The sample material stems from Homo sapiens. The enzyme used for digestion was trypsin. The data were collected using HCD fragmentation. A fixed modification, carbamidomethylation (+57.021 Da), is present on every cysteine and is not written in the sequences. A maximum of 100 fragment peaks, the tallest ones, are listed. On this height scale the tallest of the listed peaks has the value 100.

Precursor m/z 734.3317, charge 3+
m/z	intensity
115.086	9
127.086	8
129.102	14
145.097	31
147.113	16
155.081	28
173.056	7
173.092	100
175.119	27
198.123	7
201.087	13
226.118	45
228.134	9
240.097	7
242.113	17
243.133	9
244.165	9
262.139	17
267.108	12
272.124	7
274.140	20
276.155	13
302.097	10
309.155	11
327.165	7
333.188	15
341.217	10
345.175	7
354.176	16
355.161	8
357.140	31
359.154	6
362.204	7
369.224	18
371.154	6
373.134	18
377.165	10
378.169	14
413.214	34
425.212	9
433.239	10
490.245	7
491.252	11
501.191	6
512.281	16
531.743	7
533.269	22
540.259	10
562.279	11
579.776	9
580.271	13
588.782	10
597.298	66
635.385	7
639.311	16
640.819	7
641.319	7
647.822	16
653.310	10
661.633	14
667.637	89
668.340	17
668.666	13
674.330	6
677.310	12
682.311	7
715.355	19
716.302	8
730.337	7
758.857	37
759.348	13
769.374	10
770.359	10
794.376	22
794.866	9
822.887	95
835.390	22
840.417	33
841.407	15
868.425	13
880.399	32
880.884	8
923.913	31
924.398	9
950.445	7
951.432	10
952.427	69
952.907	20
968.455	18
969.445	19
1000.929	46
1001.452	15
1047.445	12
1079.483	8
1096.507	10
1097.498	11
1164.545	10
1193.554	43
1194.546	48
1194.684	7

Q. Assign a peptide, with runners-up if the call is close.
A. AEPGSN[Deamidated]GAGGQARPDGTPSSGSSR
Confidence in the match: secure

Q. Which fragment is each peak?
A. 173.092 is a2, 175.119 is y1, 201.087 is b2, 242.113 is internal PGS, 272.124 is internal PSS, 327.165 is a4, 355.161 is b4, 357.140 is internal PGSN[Deamidated], 371.154 is internal EPGS, 580.271 is y6, 667.637 is y22(3+), 758.857 is y16(2+), 794.376 is y17(2+), 822.887 is y18(2+), 835.390 is y9, 880.399 is y19(2+), 923.913 is y20(2+), 952.427 is y21(2+)